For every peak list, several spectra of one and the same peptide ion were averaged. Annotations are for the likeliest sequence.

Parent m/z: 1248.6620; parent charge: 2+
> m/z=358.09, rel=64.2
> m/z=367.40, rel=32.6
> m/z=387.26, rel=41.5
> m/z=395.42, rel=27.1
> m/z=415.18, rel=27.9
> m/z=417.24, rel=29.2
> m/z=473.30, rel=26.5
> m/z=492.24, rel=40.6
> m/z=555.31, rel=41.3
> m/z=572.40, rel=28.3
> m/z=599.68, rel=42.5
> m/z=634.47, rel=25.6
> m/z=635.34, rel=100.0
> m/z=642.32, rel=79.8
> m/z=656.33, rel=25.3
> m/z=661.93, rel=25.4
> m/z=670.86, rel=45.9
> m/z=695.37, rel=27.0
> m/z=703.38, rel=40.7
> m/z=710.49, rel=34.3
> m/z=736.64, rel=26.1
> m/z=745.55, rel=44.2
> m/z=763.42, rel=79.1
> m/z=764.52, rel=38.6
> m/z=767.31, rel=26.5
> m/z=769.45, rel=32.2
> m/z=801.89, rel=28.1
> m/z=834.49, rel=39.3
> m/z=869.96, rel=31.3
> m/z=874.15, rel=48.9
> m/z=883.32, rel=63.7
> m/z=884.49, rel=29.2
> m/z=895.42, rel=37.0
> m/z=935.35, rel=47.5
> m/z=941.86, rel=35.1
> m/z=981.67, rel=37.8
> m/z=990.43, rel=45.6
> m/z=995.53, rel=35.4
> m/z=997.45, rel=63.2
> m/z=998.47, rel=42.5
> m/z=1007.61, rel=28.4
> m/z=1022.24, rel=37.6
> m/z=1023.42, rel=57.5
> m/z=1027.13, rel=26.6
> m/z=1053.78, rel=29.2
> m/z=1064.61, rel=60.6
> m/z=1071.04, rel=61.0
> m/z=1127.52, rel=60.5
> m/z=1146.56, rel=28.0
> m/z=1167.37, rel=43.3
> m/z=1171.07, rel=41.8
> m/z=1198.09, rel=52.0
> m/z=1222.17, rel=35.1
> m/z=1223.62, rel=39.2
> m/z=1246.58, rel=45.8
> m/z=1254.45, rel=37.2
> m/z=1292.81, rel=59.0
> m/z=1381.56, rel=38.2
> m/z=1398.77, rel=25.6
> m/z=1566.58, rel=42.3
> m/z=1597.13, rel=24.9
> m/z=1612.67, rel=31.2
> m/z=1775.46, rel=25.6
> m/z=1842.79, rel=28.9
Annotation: y(5) (635.34); y(6) +K (763.42); y(8) +LM (1007.61); y(9) +G (1064.61); y(11) +LD (1292.81); y(16) (1842.79); y(20)^2+ (1071.04); y(21)^2+ +L (1127.52); y(6) iso1 (764.52)
Peptide: ELLAGVATNTAYLDGLMKPYLSR
Estimated confidence: 90%
Alternative assignments: none in contention
Calculated monoisotopic mass: 2495.3094 Da
Intensity explained: 20%
Bonds covered: 8 of 22
Protein match: Transcription antitermination protein NusB (nusB, P0A780)
Residues: 50-72
Species: Escherichia coli
Order not fixed by the main ion series: E1-L2, A4-A7, T8-Y12, L13-D14, L16-M17, P19-R23

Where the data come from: The sample analysed here came from Escherichia coli. The data were collected using HCD fragmentation. Fragment m/z values are accurate only to about 0.5.